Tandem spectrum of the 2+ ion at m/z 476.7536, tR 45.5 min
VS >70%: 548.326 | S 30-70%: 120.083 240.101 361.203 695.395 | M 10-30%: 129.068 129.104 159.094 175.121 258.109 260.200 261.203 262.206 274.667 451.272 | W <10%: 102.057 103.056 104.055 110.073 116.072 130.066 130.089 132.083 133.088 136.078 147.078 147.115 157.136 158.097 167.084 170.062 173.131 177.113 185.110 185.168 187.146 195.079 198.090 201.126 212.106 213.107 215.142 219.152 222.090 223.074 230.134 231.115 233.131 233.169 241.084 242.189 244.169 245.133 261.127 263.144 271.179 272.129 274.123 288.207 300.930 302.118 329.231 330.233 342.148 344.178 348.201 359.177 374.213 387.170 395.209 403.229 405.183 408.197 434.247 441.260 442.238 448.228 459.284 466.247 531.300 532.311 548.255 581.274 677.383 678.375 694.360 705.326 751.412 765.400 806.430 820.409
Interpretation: EQFPYLR
Certainty: high, 99%
Alternative assignments: -
Modifications: none
Elemental formula: C45H65N11O12
Error: +11.8 ppm
Matched intensity: 58%
Backbone bonds with an ion: 5 of 6
Precursor neutral mass: 951.493 Da
Residues the ladder does not order: E1-Q2
Marked peaks: 175.121 -> y1; 288.207 -> y2; 451.272 -> y3; 548.326 -> y4; 274.667 -> y4(2+); 695.395 -> y5; 348.201 -> y5(2+); 258.109 -> b2; 405.183 -> b3; 158.097 -> y1-NH3; 271.179 -> y2-NH3; 434.247 -> y3-NH3; 531.300 -> y4-NH3; 678.375 -> y5-NH3; 806.430 -> y6-NH3; 240.101 -> b2-H2O; 241.084 -> b2-NH3; 387.170 -> b3-H2O; 102.057 -> a1; 233.131 -> int(PY-CO); 245.133 -> int(FP); 261.127 -> int(PY); 374.213 -> int(PYL); 408.197 -> int(FPY); 120.083 -> immonium F; 136.078 -> immonium Y

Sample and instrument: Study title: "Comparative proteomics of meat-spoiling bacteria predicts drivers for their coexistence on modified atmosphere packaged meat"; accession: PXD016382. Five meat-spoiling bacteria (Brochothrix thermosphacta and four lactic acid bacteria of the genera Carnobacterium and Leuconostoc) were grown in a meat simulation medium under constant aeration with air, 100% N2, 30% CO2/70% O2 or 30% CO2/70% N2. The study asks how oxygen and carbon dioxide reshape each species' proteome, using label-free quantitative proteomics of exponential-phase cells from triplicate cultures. Sample conditions: material: bacterial cells; medium: meat simulation medium; time: exponential growth phase. The proteins had been digested by trypsin. MS instrument: Q Exactive HF-X | fragmentation: HCD.